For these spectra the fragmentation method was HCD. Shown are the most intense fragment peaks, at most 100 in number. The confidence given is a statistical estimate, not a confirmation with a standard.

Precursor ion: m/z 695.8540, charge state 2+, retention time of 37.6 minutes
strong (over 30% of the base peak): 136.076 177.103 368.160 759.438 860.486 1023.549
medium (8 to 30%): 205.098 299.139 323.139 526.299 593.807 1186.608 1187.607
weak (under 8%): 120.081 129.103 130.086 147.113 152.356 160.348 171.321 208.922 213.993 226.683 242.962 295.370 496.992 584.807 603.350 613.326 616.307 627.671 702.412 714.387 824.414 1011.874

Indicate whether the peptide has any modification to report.
Modifications to report: none.

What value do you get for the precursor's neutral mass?
That works out to 1389.693 Da: (m/z − 1.00728) × 2.

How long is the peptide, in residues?
Its length is 12 residues.

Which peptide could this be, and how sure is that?
GFYYTGVNDKVK
Assignment confidence: almost certain, 99%
Next best: none in contention

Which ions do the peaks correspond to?
immonium Y (136.076) | y8 (860.486) | y9 (1023.549) | y7 (759.438) | b3 (368.160) | a2 (177.103) | y10(2+) (593.807) | b2 (205.098) | y10 iso1 (1187.607) | y10 (1186.608) | y5 (603.350) | y1 (147.113) | y1-18 (129.103) | y6 (702.412) | immonium F (120.081) | y10-18(2+) (584.807) | y1-17 (130.086)

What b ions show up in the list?
b2 and b3.

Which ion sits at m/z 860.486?
For m/z 860.486, the assignment is y8: the last 8 residues (TGVNDKVK), charge 1+.

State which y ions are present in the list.
y1, y5, y6, y7, y8, y9 and y10.